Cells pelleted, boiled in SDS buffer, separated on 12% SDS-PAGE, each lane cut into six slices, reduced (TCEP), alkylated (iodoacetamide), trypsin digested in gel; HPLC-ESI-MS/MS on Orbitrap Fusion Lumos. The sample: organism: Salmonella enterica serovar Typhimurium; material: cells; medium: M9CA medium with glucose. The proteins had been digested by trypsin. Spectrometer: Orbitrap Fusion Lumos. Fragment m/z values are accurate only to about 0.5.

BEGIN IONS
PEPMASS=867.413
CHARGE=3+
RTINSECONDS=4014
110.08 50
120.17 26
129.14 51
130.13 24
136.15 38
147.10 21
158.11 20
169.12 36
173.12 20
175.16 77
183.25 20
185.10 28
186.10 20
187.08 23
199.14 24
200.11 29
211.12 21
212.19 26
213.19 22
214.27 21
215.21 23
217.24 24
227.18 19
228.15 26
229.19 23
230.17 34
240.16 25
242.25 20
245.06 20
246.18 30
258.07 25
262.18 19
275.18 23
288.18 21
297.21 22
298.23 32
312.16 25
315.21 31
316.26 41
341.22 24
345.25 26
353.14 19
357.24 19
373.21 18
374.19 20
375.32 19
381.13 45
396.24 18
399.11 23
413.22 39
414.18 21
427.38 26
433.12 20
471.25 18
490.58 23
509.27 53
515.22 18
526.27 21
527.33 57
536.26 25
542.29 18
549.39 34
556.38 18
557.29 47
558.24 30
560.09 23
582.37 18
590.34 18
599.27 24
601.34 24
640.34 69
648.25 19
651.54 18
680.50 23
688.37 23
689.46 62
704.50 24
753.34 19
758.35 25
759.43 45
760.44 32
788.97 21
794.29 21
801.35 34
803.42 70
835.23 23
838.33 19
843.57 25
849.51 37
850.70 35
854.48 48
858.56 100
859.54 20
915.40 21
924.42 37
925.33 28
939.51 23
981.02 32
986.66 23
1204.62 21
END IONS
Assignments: 175.16 [y1+] | 312.16 [y2+] | 413.22 [y3+] | 526.27 [y4+] | 854.48 [y7+] | 689.46 [y12++] | 801.35 [y14++] | 924.42 [y16++] | 981.02 [y17++] | 169.12 [b2+] | 298.23 [b3+] | 399.11 [b4+] | 527.33 [b5+] | 640.34 [b6+] | 753.34 [b7+] | 158.11 [y1-NH3+] | 396.24 [y3-NH3+] | 509.27 [b5-H2O+] | 1204.62 [b22-H2O++] | 110.08 [Imm-H] | 120.17 [Imm-F]
Best match: (-17.03)-QGETQLLFVSHHAEDAPAC(+57.02)ITHR, probability 0.99
Molecular formula: C112H170N34O36S; Matched intensity: 28%; Measured neutral mass: 2599.217 Da